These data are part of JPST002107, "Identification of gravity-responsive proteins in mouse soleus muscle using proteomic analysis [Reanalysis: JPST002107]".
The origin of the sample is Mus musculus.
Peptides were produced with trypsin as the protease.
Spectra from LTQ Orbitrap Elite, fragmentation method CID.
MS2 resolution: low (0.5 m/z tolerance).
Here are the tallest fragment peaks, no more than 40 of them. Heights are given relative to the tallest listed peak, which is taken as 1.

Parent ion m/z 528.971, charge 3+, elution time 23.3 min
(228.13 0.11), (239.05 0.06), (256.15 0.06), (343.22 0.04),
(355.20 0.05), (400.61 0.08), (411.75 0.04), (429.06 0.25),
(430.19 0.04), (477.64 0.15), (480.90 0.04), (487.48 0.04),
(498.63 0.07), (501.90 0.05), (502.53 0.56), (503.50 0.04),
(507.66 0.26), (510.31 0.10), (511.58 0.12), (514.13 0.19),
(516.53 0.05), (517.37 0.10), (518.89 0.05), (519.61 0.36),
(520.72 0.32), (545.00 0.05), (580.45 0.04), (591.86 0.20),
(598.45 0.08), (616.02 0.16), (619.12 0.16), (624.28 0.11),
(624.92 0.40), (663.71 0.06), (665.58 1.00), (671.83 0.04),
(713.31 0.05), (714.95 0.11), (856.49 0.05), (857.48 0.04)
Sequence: (cam)-VVVAADKAKEQELK
Match confidence: 0.80
Also possible: something else (prob. 0.20)
Measured neutral mass: 1583.891 Da
Fragment annotation:
(228.13 0.11) (a2), (239.05 0.06) (n/a), (256.15 0.06) (b2), (343.22 0.04) (n/a),
(355.20 0.05) (b3), (400.61 0.08) (n/a), (411.75 0.04) (n/a), (429.06 0.25) (n/a),
(430.19 0.04) (n/a), (477.64 0.15) (n/a), (480.90 0.04) (n/a), (487.48 0.04) (y8++),
(498.63 0.07) (n/a), (501.90 0.05) (n/a), (502.53 0.56) (n/a), (503.50 0.04) (n/a),
(507.66 0.26) (n/a), (510.31 0.10) (n/a), (511.58 0.12) (n/a), (514.13 0.19) (n/a),
(516.53 0.05) (n/a), (517.37 0.10) (y4), (518.89 0.05) (n/a), (519.61 0.36) (n/a),
(520.72 0.32) (n/a), (545.00 0.05) (y9++), (580.45 0.04) (y10++), (591.86 0.20) (n/a),
(598.45 0.08) (n/a), (616.02 0.16) (y11++), (619.12 0.16) (n/a), (624.28 0.11) (n/a),
(624.92 0.40) (n/a), (663.71 0.06) (n/a), (665.58 1.00) (y12++), (671.83 0.04) (n/a),
(713.31 0.05) (n/a), (714.95 0.11) (y13++), (856.49 0.05) (n/a), (857.48 0.04) (n/a)